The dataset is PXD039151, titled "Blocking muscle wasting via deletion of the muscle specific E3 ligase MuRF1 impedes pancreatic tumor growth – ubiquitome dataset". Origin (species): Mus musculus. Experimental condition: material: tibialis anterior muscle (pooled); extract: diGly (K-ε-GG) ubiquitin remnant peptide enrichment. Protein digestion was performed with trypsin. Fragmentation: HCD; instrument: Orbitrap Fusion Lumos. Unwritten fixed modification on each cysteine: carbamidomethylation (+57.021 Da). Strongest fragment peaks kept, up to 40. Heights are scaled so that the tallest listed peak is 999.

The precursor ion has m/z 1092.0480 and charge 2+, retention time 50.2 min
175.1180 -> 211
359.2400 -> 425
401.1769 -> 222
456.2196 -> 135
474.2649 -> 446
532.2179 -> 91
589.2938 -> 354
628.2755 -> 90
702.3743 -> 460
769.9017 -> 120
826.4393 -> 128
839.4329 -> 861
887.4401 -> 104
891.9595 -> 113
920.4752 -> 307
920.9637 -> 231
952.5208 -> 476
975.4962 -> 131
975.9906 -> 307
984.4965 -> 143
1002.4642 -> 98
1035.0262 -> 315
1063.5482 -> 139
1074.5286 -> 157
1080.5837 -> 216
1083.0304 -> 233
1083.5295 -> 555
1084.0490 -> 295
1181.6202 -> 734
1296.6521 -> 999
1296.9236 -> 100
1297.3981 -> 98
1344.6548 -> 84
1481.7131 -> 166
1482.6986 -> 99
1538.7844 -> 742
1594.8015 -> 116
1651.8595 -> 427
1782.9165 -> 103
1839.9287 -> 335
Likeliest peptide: NTQGMLK(gg)DTQLHLDDALR (0.99)
Modified residues: a diglycine remnant of ubiquitin on K7
Error: +0.6 ppm
Intensity explained: 90%
Cleavages seen: 16 of 17
Source protein: Myosin-4 (Myh4, Q5SX39)
Position in protein: 1649-1666
Neutral mass: 2182.081 Da
Order not fixed by the main ion series: A16-L17
What each peak is:
1296.6521 → y11
839.4329 → y7
1538.7844 → y12
1181.6202 → y10
1083.5295 → precursor-17^2
952.5208 → y8
702.3743 → y6
474.2649 → y4
1651.8595 → y13
359.2400 → y3
589.2938 → y5
1839.9287 → y15
1035.0262 → y17^2
975.9906 → y16-17^2
920.4752 → y15^2
1083.0304 → precursor-18^2
401.1769 → b4
1080.5837 → y9
175.1180 → y1
1481.7131 → b12
984.4965 → y16^2
1063.5482 → y9-17
975.4962 → y16-18^2
826.4393 → y13^2
769.9017 → y12^2
1594.8015 → b13
891.9595 → y14^2
887.4401 → b7
1782.9165 → y14
1002.4642 → b8
532.2179 → b5
628.2755 → b6-17
1344.6548 → b11